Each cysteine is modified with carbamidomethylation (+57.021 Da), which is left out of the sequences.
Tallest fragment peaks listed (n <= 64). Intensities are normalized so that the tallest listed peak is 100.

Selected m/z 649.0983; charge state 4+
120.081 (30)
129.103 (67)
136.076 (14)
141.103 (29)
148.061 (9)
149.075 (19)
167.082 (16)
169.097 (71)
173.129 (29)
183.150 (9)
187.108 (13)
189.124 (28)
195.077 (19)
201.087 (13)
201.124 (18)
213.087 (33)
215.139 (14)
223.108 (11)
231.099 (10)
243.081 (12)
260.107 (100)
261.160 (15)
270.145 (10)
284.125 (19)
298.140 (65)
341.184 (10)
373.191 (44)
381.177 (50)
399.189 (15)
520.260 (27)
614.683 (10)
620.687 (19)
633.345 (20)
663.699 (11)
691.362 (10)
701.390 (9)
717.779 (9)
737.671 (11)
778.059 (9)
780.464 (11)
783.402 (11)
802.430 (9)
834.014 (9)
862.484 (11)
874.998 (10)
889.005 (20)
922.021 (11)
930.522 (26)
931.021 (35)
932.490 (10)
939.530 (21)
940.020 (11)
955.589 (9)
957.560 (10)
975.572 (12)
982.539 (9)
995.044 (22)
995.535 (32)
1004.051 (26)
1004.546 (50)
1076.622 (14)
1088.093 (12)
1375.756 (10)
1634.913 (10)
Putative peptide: MQIFIKTLTGKTITAETEPAETVA
Confidence: 0.99
Calculated mass: 2592.3721 Da
Mass error: -3.1 ppm
Intensity explained: 48%
Bonds covered: 12 of 23
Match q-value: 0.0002
Neutral mass: 2592.364 Da
Order not fixed by the main ion series: M1-Q2, K6-T7, G10-E16, P19-A20, E21-T22, V23-A24
Assigned peaks: b2 at 260.11, int(EPA) at 298.14, b18²⁺ 13C at 1004.55, b3 at 373.19, b17-NH3²⁺ at 931.02, b18-NH3²⁺ at 995.54, immonium F at 120.08, y2 at 189.12, b4 at 520.26, b18²⁺ at 1004.05, b17-H2O²⁺ at 930.52, b18-H2O²⁺ at 995.04, b17²⁺ at 939.53, b16²⁺ at 889.01, b5 at 633.35, int(TEPA) at 399.19, b9 at 1076.62, b8 at 975.57, b20²⁺ at 1088.09, b2-NH3 at 243.08, b7 at 862.48, b8-H2O at 957.56, b22³⁺ at 802.43

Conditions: The digest was prepared with Asp-N. Spectra were acquired by HCD fragmentation; the instrument was Orbitrap Exploris 480.